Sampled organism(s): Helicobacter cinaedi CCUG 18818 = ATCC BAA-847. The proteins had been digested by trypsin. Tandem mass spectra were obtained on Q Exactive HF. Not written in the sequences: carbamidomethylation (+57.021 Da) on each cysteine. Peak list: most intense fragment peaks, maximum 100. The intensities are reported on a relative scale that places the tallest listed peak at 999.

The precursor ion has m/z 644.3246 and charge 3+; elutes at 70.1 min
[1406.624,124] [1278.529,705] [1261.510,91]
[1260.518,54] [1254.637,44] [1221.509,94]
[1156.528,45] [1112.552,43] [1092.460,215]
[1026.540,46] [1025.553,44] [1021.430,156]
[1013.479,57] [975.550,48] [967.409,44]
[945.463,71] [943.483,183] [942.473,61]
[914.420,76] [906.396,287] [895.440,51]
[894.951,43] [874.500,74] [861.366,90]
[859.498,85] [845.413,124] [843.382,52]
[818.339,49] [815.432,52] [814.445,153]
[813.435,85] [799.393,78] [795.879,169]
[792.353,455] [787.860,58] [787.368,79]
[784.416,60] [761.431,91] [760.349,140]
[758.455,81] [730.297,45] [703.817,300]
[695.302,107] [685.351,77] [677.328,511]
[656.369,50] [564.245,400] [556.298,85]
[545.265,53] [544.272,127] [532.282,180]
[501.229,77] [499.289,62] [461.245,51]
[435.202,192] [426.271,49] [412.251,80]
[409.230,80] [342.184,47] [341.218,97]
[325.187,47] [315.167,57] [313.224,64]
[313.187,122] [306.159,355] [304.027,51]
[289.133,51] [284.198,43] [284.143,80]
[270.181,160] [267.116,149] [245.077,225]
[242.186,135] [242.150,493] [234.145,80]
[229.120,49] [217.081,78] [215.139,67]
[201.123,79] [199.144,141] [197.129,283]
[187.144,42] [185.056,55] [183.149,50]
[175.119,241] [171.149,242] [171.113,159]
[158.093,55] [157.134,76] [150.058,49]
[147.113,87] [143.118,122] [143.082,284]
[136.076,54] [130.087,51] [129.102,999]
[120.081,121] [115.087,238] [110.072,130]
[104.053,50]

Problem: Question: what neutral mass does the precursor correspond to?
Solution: The expression (m/z − 1.00728) × 3 evaluates to 1929.952 Da.

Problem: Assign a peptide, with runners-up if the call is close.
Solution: {"AAVVALKGEADNDIEEMR": "99%"}

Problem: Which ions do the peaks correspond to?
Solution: 104.05 [immonium M]; 115.09 [a2]; 143.08 [b2]; 143.12 [internal-AV-CO]; 158.09 [y1-NH3]; 171.11 [internal-AV]; 171.15 [internal-VV-CO]; 175.12 [y1]; 199.14 [internal-VV]; 201.12 [internal-DI-CO]; 229.12 [internal-DI]; 242.15 [b3]; 242.19 [internal-LK]; 270.18 [internal-AVV]; 284.20 [internal-VAL]; 289.13 [y2-NH3]; 306.16 [y2]; 313.22 [a4]; 315.17 [internal-KGE]; 341.22 [b4]; 412.25 [b5]; 435.20 [y3]; 564.25 [y4]; 677.33 [y5]; 695.30 [y12-NH3++]; 703.82 [y12++]; 760.35 [y13++]; 787.37 [y14-NH3++]; 792.35 [y6]; 795.88 [y14++]; 845.41 [y15++]; 894.95 [y16++]; 906.40 [y7]; 1021.43 [y8]; 1025.55 [b11]; 1092.46 [y9]; 1221.51 [y10]; 1254.64 [b13]; 1260.52 [y11-H2O]; 1261.51 [y11-NH3]; 1278.53 [y11]; 1406.62 [y12]

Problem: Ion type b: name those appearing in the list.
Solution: b2, b3, b4, b5, b11 and b13.